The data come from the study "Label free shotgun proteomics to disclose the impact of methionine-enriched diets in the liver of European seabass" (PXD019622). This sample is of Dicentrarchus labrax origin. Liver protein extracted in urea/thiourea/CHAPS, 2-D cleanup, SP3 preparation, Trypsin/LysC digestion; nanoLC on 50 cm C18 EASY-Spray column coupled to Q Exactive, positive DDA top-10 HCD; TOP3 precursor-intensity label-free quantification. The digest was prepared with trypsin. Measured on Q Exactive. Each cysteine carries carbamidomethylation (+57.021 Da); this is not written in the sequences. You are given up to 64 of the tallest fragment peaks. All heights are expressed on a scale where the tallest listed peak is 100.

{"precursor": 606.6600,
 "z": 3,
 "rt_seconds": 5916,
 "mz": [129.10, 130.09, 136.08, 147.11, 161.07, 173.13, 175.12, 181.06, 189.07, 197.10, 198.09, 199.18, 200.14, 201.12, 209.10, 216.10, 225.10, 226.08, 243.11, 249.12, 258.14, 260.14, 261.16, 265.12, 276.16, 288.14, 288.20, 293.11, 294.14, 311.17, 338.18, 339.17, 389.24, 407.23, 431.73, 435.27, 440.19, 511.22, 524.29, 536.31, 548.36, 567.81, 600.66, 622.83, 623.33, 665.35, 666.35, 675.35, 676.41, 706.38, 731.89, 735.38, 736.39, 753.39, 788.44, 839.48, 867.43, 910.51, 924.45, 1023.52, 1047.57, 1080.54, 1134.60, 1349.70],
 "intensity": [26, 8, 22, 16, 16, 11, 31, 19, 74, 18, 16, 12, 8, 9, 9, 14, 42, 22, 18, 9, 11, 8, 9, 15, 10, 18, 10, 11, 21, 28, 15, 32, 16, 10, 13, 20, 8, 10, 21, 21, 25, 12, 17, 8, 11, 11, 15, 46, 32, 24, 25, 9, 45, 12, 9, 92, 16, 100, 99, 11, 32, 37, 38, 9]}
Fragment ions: y1 +R 175.12 | y2 +L 288.20 | y3 +F 435.27 | y4 +L 548.36 | y5 +Q 676.41 | y6 +Y 839.48 | y7 +A 910.51 | y8 +H 1047.57 | y8(2+) 524.29 | y9 +S 1134.60 | y9(2+) 567.81 | y11 +SQ 1349.70 | y11(2+) 675.35 | y12(2+) +L 731.89 | y13(2+) +L 788.44 | b2 +QN 243.11 | y10-H2O(2+) 622.83 | y10-NH3(2+) 623.33 | b2-H2O 225.10 | b2-NH3 226.08 | b3-H2O 338.18 | b3-NH3 339.17 | b6-H2O 666.35 | b7-H2O 753.39 | prec-H2O(3+) 600.66 | internal LS-CO 173.13 | internal SQ-H2O 198.09 | internal LS 201.12 | internal HA 209.10 | internal SQ 216.10 | internal LF 261.16 | internal SQSH 440.19 | imm(Y) 136.08
Peptide: QNLLSQSHAYQLFLR - secure, 99%
Modifications: none | Formula: C82H128N24O23 | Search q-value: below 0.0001 | Observed mass: 1816.958 Da
Likely co-fragmented peptide: MGVGMAEFLEK (2+, m/z 606.29): y1 147.11 | b2 189.07 | y2 276.16 | b3 288.14 | y3 389.24 | y4 536.31 | y5 665.35 | y6 736.39 | y7 867.43 | y8 924.45 | y9 1023.52 | y10 1080.54